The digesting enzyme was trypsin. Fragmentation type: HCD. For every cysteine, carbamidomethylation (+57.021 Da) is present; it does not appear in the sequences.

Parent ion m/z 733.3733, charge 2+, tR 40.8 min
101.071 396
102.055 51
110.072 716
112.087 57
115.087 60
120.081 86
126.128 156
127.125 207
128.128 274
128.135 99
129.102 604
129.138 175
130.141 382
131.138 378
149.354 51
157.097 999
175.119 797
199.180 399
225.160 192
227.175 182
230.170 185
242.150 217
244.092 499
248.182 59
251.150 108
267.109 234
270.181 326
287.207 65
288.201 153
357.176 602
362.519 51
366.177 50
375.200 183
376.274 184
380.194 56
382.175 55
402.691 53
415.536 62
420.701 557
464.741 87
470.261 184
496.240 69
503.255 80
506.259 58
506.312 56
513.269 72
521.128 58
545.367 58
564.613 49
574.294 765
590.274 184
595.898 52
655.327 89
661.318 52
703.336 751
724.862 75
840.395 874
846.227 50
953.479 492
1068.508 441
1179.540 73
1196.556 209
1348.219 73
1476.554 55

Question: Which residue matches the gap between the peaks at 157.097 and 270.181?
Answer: The spacing of 113.084 matches leucine or isoleucine (L/I), whose residue mass is 113.084.

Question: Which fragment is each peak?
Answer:
m/z 175.12: y1
m/z 375.20: y3
m/z 503.26: y4
m/z 574.29: y5
m/z 703.34: y6
m/z 840.40: y7
m/z 420.70: y7++
m/z 953.48: y8
m/z 1068.51: y9
m/z 1196.56: y10
m/z 655.33: y11++
m/z 157.10: b1
m/z 270.18: b2
m/z 513.27: b4
m/z 1179.54: y10-NH3
m/z 590.27: y10-NH3++
m/z 496.24: b4-NH3
m/z 129.10: a1
m/z 724.86: prec-NH3++
m/z 242.15: internal LQ
m/z 244.09: internal QD
m/z 251.15: internal LH
m/z 267.11: internal HE
m/z 357.18: internal LQD
m/z 366.18: internal DLH
m/z 380.19: internal LHE
m/z 470.26: internal LQDL
m/z 101.07: Imm-Q
m/z 102.06: Imm-E
m/z 110.07: Imm-H
m/z 112.09: Imm-R-NH3

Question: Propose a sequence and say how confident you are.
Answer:
1. [Carbamyl]-LLQDLHEAQAER - 0.99

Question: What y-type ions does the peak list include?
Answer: y1, y3, y4, y5, y6, y7, y8, y9, y10 and y11.